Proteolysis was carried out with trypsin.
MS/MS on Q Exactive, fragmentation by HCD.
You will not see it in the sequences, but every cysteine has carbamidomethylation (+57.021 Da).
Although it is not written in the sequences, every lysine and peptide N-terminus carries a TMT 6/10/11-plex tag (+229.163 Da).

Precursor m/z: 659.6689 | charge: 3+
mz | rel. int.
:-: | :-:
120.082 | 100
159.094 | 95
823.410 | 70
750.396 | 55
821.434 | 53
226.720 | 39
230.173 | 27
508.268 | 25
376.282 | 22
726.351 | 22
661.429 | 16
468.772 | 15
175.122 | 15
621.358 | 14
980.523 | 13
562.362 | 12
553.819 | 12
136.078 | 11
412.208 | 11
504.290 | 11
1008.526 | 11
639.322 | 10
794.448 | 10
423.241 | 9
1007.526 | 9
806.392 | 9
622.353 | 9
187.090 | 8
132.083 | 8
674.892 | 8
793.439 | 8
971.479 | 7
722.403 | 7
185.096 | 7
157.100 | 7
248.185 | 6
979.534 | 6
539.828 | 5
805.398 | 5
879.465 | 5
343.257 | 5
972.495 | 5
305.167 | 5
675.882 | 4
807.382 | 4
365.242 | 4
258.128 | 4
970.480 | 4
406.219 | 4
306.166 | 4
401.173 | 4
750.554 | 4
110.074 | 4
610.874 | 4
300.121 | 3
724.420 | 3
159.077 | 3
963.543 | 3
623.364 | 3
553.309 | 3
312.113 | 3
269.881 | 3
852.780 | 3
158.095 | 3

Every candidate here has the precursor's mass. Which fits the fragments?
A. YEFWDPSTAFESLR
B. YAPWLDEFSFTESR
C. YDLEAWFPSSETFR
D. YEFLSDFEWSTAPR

C, peptide YDLEAWFPSSETFR. Count the b and y ions that match: 7 for A, 3 for B, 12 for C and 1 for D.

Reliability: 99%
Peak labels: immonium F (120.082); immonium Y (136.078); int(PS-CO) (157.100); y1-NH3+ (158.095); immonium W (159.094); y1+ (175.122); int(PS) (185.096); intact tag (230.173); int(AW) (258.128); y2-NH3+ (305.167); a1+ (365.242); int(PSSE) (401.173); y3-NH3+ (406.219); y7++ (412.208); y3+ (423.241); b2+ (508.268); b3+ (621.358); b3+ 13C (622.353); b3+ 13C2 (623.364); y5+ (639.322); a4+ (722.403); y6+ (726.351); b4+ (750.396); a5+ (793.439); y7-H2O+ (805.398); y7-NH3+ (806.392); y7-NH3+ 13C (807.382); b5+ (821.434); y7+ (823.410); y8+ (970.480); a6+ (979.534); b6+ (1007.526); b6+ 13C (1008.526)